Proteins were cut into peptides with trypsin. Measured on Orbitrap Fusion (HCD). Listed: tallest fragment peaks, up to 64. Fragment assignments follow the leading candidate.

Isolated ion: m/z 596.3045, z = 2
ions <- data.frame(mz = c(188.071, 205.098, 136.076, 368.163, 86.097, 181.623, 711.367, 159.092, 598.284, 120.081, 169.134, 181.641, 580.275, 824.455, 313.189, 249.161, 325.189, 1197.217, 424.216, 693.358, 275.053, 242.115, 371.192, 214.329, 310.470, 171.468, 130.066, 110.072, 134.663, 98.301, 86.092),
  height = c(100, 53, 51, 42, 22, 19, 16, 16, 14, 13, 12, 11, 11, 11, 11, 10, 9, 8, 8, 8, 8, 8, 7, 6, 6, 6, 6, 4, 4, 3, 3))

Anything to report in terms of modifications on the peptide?
No, none.

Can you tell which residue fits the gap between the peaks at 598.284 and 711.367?
The interval measures 113.083 and matches leucine or isoleucine (L/I), residue mass 113.084.

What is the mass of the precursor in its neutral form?
1190.594 Da, found by subtracting 1.00728 from the m/z and multiplying the difference by 2.

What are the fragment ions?
- y1 +W, 205.10
- y2 +Y, 368.16
- b3 +SGP, 242.12
- b6 +VQE, 598.28
- b7 +I, 711.37
- b8 +L, 824.46
- b6-H2O, 580.28
- b7-H2O, 693.36
- internal PVQ, 325.19
- internal QEI, 371.19
- Imm-L/I, 86.10
- Imm-Y, 136.08
- Imm-W, 159.09

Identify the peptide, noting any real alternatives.
SGPVQEILYW (confidence 0.99)